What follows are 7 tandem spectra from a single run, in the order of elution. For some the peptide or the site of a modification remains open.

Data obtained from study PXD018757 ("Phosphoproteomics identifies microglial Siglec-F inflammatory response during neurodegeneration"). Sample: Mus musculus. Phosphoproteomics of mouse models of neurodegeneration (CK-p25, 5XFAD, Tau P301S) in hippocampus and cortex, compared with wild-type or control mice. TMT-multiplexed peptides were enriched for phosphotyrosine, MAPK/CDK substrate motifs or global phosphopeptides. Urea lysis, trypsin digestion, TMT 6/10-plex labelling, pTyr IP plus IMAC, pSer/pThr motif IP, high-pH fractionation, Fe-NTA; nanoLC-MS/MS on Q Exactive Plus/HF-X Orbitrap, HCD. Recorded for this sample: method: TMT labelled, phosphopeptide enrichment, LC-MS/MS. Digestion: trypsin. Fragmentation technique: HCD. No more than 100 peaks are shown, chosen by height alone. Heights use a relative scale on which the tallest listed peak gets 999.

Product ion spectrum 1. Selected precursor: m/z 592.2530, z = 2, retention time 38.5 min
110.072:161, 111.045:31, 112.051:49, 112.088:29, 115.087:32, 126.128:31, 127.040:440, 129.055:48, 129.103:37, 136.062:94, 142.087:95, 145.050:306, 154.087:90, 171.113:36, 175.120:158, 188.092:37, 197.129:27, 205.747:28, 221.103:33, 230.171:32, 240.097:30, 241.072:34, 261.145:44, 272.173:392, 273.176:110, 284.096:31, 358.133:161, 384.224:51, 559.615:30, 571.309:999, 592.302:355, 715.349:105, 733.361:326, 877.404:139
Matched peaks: none
Matches: no confident match
Precursor neutral mass: 1182.491 Da

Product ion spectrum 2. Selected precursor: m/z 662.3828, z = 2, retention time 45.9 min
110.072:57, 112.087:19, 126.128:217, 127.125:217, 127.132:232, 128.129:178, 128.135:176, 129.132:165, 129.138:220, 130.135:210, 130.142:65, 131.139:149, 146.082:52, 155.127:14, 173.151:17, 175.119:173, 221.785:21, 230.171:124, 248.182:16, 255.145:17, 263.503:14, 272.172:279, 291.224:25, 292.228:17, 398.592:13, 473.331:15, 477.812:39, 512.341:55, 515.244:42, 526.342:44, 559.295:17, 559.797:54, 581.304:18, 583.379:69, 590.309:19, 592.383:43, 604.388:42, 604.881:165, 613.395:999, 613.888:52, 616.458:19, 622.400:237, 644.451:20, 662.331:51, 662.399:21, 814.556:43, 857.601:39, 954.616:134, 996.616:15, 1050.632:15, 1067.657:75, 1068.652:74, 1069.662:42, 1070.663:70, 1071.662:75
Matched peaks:
112.087: immonium R-NH3
126.128: reporter
127.125: reporter
127.132: reporter
128.129: reporter
128.135: reporter
129.132: reporter
129.138: reporter
130.135: reporter
130.142: reporter
131.139: reporter
175.119: y1
230.171: intact tag
255.145: y2-NH3
272.172: y2
477.812: b6-H3PO4^2
526.342: b7-H3PO4^2
613.395: p-H3PO4^2
616.458: a2
644.451: b2
814.556: b4
954.616: b6-H3PO4
Matches: {"[TMT6plex]-GK[TMT6plex]LGAS[Phospho]PR": "70%"}
Precursor neutral mass: 1322.751 Da

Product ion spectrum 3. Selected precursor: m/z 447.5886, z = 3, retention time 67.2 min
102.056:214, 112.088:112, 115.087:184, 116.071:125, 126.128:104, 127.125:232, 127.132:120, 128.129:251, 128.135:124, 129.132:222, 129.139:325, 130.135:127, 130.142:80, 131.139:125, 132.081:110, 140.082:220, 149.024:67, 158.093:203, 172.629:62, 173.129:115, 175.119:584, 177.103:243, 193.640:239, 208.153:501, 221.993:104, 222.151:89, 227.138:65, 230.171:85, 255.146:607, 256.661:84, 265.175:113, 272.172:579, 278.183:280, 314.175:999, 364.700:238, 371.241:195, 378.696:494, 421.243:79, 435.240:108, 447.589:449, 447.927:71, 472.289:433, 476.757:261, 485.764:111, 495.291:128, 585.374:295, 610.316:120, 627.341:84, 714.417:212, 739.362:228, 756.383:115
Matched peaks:
112.088: immonium R-NH3
126.128: reporter
127.125: reporter
127.132: reporter
128.129: reporter
128.135: reporter
129.132: reporter
129.139: reporter
130.135: reporter
130.142: reporter
131.139: reporter
158.093: y1-NH3
175.119: y1
230.171: intact tag
255.146: y2-NH3
272.172: y2
447.589: p^3
447.927: p^3 iso1
472.289: y4
585.374: y5
Matches: {"[TMT6plex]-Y[Phospho]LLGLSLPR": "60%", "[TMT6plex]-RHSMQTPVR": "10%"}
Precursor neutral mass: 1339.744 Da

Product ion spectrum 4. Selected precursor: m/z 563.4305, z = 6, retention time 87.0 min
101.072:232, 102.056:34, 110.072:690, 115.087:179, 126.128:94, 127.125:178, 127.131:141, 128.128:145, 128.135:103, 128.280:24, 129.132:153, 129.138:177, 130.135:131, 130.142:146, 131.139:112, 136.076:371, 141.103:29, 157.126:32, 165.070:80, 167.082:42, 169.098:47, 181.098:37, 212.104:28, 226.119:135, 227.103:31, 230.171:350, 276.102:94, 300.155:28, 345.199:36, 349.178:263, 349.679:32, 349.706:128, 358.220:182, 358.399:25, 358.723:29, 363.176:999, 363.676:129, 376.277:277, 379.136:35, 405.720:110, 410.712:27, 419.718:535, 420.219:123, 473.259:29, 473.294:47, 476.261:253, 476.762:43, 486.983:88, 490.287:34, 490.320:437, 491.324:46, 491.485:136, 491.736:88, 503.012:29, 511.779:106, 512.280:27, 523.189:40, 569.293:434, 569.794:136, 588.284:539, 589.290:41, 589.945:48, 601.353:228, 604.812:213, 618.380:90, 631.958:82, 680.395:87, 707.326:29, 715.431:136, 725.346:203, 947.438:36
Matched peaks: none
Matches: no confident match
Precursor neutral mass: 3374.539 Da

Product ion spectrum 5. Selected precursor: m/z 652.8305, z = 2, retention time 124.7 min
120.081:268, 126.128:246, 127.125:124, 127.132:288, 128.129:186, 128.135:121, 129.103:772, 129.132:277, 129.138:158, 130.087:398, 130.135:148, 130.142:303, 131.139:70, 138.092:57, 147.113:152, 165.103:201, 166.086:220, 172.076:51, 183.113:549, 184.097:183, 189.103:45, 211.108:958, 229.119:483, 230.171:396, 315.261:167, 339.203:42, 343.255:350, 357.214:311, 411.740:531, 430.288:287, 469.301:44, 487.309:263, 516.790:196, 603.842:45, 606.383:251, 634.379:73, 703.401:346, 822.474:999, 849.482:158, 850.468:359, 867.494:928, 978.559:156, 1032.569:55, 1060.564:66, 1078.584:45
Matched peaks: none
Matches: no reliable match
Precursor neutral mass: 1303.646 Da

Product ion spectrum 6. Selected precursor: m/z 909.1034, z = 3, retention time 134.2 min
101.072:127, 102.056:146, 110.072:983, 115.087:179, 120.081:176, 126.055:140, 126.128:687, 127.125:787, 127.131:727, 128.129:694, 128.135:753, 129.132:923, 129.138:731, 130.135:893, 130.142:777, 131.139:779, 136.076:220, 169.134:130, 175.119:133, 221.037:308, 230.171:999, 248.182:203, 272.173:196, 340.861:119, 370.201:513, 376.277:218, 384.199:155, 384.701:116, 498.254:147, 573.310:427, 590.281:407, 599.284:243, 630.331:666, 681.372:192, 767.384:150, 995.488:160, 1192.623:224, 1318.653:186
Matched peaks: none
Matches: unidentified
Precursor neutral mass: 2724.288 Da

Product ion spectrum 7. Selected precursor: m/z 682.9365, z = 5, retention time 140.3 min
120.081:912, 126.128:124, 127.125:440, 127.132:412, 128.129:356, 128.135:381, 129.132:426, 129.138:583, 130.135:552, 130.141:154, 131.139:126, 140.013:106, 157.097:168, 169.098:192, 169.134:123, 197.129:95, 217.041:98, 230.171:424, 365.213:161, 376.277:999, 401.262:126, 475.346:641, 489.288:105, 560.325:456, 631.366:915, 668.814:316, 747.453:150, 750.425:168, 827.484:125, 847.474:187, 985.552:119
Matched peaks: none
Matches: unassigned
Precursor neutral mass: 3409.646 Da